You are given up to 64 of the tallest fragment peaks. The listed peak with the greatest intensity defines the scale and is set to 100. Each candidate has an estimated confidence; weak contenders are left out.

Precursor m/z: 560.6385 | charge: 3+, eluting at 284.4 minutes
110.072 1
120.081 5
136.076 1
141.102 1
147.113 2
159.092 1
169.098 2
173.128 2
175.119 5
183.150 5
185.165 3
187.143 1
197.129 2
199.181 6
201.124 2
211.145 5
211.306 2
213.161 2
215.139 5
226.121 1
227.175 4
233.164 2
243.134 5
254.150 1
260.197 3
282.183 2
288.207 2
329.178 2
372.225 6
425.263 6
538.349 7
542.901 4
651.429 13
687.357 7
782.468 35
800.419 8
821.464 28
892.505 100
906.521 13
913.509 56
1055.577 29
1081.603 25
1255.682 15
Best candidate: ELLENPAMMLLHLR
Certainty: high, 99%
Alternative assignments: none in contention
Molecular formula: C74H126N20O20S2
Precursor mass error: +2.3 ppm
Fragment ions: 110.07 immonium H, 175.12 y1, 215.14 a2, 243.13 b2, 288.21 y2, 425.26 y3, 538.35 y4, 651.43 y5, 782.47 y6, 913.51 y7, 1081.60 y9

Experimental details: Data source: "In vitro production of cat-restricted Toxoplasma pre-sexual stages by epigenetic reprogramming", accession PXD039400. The study's record names Homo sapiens and Toxoplasma gondii RH. Recorded for this sample: strain: RH AP2XII-1 mAID / AP2XI-2 mAID; material: infected human foreskin fibroblast cells; genotype: AP2XII-1 and AP2XI-2 conditional double knockdown (auxin-inducible degron); treatment: indole-3-acetic acid (AP2 depletion); time: 48 h; medium: DMEM with 10% fetal bovine serum. Proteins were proteolysed with trypsin. Recorded on Q Exactive HF.